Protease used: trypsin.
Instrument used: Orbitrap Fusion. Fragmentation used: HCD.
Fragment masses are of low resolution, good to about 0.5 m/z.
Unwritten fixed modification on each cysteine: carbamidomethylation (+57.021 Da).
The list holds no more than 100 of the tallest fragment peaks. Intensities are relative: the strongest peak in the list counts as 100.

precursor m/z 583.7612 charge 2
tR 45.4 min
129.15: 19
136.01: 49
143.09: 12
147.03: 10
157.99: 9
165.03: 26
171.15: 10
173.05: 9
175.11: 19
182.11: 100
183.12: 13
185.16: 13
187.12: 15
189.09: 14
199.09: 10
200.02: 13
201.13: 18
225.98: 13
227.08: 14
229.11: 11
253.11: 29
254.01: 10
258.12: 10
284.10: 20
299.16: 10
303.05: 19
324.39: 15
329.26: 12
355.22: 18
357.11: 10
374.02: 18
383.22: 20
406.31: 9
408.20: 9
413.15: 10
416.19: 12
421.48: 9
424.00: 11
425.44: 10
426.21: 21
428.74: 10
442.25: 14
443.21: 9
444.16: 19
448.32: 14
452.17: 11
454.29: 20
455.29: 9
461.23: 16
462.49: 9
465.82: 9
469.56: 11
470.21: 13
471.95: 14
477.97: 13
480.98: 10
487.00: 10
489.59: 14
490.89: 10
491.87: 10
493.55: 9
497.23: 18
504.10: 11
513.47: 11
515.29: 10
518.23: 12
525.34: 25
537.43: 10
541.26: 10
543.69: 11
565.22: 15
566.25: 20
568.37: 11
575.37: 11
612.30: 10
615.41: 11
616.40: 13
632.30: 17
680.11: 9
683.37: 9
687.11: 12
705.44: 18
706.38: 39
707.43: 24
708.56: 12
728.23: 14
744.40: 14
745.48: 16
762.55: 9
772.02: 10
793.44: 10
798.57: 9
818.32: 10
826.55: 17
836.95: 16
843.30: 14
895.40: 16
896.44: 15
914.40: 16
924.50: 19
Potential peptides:
- GMNASPEGVAAY - 99%
Mods: none
Molecular formula: C49H75N13O18S
Precursor mass error: +0.4 ppm
Cleavages seen: 7 of 11
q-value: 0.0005
Precursor neutral mass: 1165.508 Da
Order not shown by the fragments: G1-M2, P6-V9
Ions assigned:
y1: 182.11
y2: 253.11
y7: 706.38
y8: 793.44
b2: 189.09
b3: 303.05
b5: 461.23
b9: 843.30
b10: 914.40
b2-H2O: 171.15
b4-NH3: 357.11
b5-NH3: 444.16
immonium Y: 136.01